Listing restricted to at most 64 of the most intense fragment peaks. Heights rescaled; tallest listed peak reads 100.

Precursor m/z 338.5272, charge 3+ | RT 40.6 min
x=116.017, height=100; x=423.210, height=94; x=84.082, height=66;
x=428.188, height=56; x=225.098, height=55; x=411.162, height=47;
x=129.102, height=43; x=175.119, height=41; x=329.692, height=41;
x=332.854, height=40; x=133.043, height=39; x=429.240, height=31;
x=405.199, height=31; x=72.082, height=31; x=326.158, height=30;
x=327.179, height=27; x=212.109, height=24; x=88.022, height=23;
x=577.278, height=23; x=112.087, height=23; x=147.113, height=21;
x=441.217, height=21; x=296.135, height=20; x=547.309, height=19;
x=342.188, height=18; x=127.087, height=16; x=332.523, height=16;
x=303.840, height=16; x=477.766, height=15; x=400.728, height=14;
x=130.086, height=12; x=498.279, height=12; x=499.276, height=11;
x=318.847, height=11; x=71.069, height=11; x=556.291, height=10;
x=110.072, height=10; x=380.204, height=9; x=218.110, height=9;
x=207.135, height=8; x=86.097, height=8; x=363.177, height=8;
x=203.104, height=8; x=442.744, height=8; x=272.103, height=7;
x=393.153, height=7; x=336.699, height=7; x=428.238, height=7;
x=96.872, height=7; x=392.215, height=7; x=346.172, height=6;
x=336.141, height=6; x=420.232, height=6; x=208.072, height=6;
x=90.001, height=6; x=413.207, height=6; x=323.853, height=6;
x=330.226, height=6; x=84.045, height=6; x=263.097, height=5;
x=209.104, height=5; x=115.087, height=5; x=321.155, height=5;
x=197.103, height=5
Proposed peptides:
#1 (cam)-RQVGANRR | 50%
#2 something else | 50%
Precursor neutral mass: 1012.560 Da
Peak labels: {"V immonium": 72.082, "Q-NH3 immonium": 84.045, "R-NH3 immonium": 112.087, "y1": 175.119, "p-H2O(3+)": 332.523, "p-NH3(3+)": 332.854, "y6(2+)": 336.699, "b2": 342.188, "y7-NH3(2+)": 392.215, "y7(2+)": 400.728, "b7(2+)": 420.232, "y3-NH3": 428.238, "b4": 498.279, "y4-NH3": 499.276, "y5-NH3": 556.291}

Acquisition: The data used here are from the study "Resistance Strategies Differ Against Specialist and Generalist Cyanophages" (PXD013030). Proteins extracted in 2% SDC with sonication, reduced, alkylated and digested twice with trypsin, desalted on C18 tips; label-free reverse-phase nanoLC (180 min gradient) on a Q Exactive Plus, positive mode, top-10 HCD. Sample details: organism: Synechococcus; treatment: cyanophage infection. The sample was digested using trypsin. The peptide ions were fragmented by HCD.